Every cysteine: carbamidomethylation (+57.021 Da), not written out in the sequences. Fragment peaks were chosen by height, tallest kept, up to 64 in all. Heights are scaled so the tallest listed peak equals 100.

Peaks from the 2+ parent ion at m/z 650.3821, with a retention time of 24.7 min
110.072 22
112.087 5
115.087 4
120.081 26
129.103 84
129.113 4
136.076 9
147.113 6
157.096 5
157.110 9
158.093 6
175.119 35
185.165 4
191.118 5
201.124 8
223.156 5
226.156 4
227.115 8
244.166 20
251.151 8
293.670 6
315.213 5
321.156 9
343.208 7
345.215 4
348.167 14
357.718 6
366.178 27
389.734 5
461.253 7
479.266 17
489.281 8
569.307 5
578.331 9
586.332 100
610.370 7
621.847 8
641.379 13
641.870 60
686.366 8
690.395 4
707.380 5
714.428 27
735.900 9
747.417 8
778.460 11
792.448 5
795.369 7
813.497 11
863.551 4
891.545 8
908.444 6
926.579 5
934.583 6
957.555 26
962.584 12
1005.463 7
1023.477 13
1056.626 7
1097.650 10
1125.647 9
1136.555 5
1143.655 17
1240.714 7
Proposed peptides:
* RSVPLGPALAYR (prob. 99%)
Molecular formula: C59H98N18O15
Precursor error: +2.9 ppm
Share of listed intensity explained: 37%
Bond coverage: 9 of 11
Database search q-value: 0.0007
Protein match: Alpha-2-HS-glycoprotein (AHSG, A0A384D8Z2)
Position in protein: 17-28
Stretches of unproven order: P4-L5, P7-A8
Marked peaks:
* 112.09 = R-NH3 immonium
* 129.11 = a(1)
* 136.08 = Y immonium
* 157.11 = y(1)-H2O
* 158.09 = y(1)-NH3
* 175.12 = y(1)
* 227.12 = b(2)-NH3
* 315.21 = a(3)
* 321.16 = y(2)-NH3
* 343.21 = b(3)
* 389.73 = b(8)²⁺
* 610.37 = b(6)
* 641.38 = p-H2O²⁺
* 641.87 = p-NH3²⁺
* 690.40 = y(6)
* 747.42 = y(7)
* 778.46 = b(8)
* 863.55 = a(9)
* 891.55 = b(9)
* 934.58 = a(10)
* 957.56 = y(9)
* 962.58 = b(10)
* 1056.63 = y(10)
* 1097.65 = a(11)
* 1125.65 = b(11)
* 1143.66 = y(11)

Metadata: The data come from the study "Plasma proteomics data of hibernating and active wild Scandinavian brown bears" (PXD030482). Sample source (organism): Ursus arctos arctos. Experimental condition: material: blood plasma (EDTA); extract: 50K MWCO filter permeate. Protease: trypsin. Which instrument and fragmentation? Q Exactive HF and HCD.